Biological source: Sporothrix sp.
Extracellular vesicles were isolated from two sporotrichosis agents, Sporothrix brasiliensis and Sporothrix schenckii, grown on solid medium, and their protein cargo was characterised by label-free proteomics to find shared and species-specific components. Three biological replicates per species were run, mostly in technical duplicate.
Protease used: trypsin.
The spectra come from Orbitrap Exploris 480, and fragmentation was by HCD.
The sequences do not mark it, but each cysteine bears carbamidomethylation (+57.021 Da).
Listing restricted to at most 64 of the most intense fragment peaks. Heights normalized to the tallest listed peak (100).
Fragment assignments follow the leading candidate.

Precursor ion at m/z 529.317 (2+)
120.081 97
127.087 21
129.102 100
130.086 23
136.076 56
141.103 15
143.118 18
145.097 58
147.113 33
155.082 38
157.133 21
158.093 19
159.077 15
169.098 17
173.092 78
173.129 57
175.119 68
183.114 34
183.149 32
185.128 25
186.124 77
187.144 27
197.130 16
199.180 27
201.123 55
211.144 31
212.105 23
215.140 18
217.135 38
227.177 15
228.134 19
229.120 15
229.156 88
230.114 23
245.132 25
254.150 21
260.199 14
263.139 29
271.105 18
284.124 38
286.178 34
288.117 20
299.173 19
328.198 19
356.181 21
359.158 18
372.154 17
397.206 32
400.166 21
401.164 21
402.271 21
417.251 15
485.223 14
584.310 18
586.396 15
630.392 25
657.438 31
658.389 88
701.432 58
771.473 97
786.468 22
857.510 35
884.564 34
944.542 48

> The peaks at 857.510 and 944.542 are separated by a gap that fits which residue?
Gap of 87.032 observed, consistent with residue mass 87.032 for serine (S).

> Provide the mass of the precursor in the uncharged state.
With 1.00728 as the proton mass, (m/z − 1.00728) × 2 = 1056.619 Da.

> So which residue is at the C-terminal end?
Lysine, i.e. K.

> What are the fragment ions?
{"147.113": "y1", "260.199": "y2", "402.271": "y4", "586.396": "y6", "657.438": "y7", "786.468": "y8", "857.510": "y9", "944.542": "y10", "201.123": "b2", "129.102": "y1-H2O", "130.086": "y1-NH3", "183.114": "b2-H2O", "254.150": "b3-H2O", "173.129": "a2"}

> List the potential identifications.
ISAEAALAALK
Reliability: almost certain

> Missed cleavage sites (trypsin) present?
No missed sites.